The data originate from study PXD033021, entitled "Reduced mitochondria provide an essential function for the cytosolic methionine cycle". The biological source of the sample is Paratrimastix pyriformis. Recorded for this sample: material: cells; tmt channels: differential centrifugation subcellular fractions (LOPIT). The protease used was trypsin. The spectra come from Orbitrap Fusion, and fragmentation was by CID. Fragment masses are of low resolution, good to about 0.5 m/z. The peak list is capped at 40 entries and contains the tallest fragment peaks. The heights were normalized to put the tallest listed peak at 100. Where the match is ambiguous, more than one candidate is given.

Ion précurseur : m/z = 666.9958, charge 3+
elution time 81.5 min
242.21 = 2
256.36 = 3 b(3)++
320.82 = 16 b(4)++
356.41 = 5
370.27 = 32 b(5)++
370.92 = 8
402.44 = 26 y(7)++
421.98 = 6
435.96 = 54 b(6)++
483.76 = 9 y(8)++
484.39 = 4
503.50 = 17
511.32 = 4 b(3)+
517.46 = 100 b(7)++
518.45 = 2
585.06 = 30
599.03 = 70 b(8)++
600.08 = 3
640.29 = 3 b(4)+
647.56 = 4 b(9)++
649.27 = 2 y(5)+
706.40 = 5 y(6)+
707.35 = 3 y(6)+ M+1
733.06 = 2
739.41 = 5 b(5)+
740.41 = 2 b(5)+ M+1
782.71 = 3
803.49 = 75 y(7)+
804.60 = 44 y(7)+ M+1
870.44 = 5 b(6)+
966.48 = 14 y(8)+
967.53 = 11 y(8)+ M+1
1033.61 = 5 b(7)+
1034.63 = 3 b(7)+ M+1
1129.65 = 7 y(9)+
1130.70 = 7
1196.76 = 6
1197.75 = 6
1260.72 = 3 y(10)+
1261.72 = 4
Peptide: (tmt)-SGHEVMYYPGNVNFR
Match confidence: 99%
Modified residues: a TMT 6/10/11-plex tag on the N-terminus | Chemical formula: C87[13C]4H132N23[15N]O25S | Error: +1.7 ppm | Matched intensity: 83% | Bond coverage: 8 of 14 | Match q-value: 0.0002 | Source protein: Cobalamin synthesis protein P47K (PAPYR_6463, A0ABQ8UME8) | Position in protein: 808-822 | Measured neutral mass: 1997.966 Da